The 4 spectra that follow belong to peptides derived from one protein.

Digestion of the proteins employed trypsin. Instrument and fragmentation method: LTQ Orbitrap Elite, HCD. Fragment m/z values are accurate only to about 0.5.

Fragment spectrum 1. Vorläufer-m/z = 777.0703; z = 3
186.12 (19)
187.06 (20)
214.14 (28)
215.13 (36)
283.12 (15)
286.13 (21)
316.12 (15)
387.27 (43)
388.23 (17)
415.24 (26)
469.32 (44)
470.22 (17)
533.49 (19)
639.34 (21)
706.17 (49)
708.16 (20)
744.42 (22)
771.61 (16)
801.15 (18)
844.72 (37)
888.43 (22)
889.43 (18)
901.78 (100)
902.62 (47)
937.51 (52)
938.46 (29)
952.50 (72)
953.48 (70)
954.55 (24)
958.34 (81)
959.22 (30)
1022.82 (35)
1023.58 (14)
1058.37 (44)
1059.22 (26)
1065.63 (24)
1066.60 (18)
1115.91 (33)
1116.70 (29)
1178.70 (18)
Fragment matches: y8 937.51, y8 2+ 469.32, y9 +K 1065.63, y9 2+ 533.49, y10 +L 1178.70, y12 2+ +HV 708.16, y14 2+ +SV 801.15, y15 2+ +S 844.72, y16 2+ +N 901.78, y17 2+ +I 958.34, y18 2+ +E 1022.82, y19 2+ +A 1058.37, y19 3+ 706.17, y20 2+ +D 1115.91, y20 3+ 744.42, b2 +VD 215.13, b3 +A 286.13, b4 +E 415.24, b17 2+ 888.43, a2 187.06, y11 2+ or y17 3+ 639.34, y8 isotope 938.46, y9 isotope 1066.60
Top hit: VDAEINSSVHVLKPGQTMTFR, probability 0.99

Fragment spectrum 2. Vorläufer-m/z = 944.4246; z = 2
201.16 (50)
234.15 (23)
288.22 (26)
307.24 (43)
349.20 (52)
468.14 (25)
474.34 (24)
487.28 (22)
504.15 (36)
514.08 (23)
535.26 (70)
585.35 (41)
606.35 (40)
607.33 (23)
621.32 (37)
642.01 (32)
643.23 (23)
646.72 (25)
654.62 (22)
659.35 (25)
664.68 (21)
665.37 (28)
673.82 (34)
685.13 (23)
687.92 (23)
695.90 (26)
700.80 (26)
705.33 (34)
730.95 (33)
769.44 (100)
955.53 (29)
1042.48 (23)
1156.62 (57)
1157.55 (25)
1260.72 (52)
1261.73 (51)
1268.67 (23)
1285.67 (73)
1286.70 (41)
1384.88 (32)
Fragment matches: y2 +SK 234.15, y3 +D 349.20, y5 +SV 535.26, y6 +A 606.35, y7 +Y 769.44, y9 +SV 955.53, y10 +S 1042.48, y11 +N 1156.62, y12 +E 1285.67, y13 +V 1384.88, b2 +AE 201.16, b5 +TSD 504.15, y12-NH3 1268.67, b6-H2O 585.35, y11 isotope 1157.55, y12 isotope 1286.70
Top hit: AETSDVENSSVYASVDSK, probability 0.99

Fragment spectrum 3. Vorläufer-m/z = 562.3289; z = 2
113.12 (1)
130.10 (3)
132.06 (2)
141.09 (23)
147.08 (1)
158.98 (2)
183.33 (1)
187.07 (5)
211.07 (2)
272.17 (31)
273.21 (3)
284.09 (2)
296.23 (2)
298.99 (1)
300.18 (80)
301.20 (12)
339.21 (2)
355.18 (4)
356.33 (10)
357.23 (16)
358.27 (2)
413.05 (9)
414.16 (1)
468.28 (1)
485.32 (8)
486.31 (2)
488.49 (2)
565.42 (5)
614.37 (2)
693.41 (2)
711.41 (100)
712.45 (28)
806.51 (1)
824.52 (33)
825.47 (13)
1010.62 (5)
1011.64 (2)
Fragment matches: y1 +K 147.08, y3 +PI 357.23, y5 +GA 485.32, y6 +E 614.37, y7 +P 711.41, y7 2+ 356.33, y8 +I 824.52, y8 2+ 413.05, y9 +W 1010.62, b2 +IW 300.18, y1-NH3 130.10, y3-H2O 339.21, y7-H2O 693.41, y8-H2O 806.51, a2 272.17, y3 isotope 358.27, y5 isotope 486.31, y7 isotope 712.45, y8 isotope 825.47, y9 isotope 1011.64
Top hit: IWIPEGAPIK, probability 0.99

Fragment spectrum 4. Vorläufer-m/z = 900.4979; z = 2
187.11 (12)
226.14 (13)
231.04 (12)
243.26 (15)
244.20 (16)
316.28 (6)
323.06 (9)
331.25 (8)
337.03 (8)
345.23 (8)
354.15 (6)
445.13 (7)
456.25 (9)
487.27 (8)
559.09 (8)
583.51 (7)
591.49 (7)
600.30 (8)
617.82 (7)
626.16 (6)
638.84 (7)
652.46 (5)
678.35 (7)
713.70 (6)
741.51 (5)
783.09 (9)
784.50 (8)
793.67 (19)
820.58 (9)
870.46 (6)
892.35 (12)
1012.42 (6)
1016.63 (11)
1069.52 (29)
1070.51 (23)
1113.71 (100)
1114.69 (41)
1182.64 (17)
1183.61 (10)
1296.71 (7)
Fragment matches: y2 +PK 244.20, y3 +S 331.25, y6 +FTV 678.35, y8 +AA 820.58, y10 +PV 1016.63, y11 +P 1113.71, y15 2+ 793.67, b3 +TIT 316.28, b4 +E 445.13, b7 +NKP 784.50, y2-H2O 226.14, a2 187.11, p-NH3 2+ 892.35, y11 isotope 1114.69
Top hit: TITENKPPVAAFTVSPK, probability 0.99

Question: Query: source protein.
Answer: cellulase (Ccel_0429, B8I5Z5, Ruminiclostridium cellulolyticum).

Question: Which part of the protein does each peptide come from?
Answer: AETSDVENSSVYASVDSK (451-468), TITENKPPVAAFTVSPK (613-629), VDAEINSSVHVLKPGQTMTFR (757-777), IWIPEGAPIK (778-787).

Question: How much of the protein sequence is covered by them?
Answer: 66 of its 861 residues (8%).